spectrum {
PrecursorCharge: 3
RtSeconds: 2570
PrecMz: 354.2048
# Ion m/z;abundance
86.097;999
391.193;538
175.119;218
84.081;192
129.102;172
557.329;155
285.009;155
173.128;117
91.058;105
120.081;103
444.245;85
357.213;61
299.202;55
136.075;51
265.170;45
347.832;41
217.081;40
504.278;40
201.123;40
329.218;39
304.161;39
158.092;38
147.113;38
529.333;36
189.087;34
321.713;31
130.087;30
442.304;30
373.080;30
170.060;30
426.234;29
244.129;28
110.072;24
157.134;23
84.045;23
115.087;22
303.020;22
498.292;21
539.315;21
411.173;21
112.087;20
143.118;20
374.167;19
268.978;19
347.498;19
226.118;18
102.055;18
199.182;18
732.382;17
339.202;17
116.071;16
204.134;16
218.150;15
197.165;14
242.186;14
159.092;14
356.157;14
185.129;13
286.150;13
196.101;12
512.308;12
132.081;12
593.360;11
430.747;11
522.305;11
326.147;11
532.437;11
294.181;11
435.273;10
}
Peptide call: SLKDLISER (almost certain)
Bonds covered: 7 of 8
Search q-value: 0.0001
Observed mass: 1059.593 Da
Ions assigned:
175.119 → y1
304.161 → y2
391.193 → y3
196.101 → y3++
504.278 → y4
732.382 → y6
430.747 → y7++
201.123 → b2
329.218 → b3
444.245 → b4
557.329 → b5
158.092 → y1-NH3
286.150 → y2-H2O
374.167 → y3-NH3
244.129 → y4-NH3++
426.234 → b4-H2O
539.315 → b5-H2O
173.128 → a2
529.333 → a5
189.087 → SE-CO internal
217.081 → SE internal
242.186 → LK internal
357.213 → LKD internal
84.045 → immonium E-H2O
84.081 → immonium K-NH3
86.097 → immonium L/I
102.055 → immonium E
112.087 → immonium R-NH3

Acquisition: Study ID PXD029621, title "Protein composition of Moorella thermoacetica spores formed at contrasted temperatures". Source species: Moorella thermoacetica ATCC 39073. Experimental condition: strain: ATCC 39073; material: spores; treatment: sporulation at 55 °C; medium: meat liver agar; extract: total spore protein extract. Proteolysis was carried out with trypsin. Fragmentation: HCD; instrument: Exactive Plus.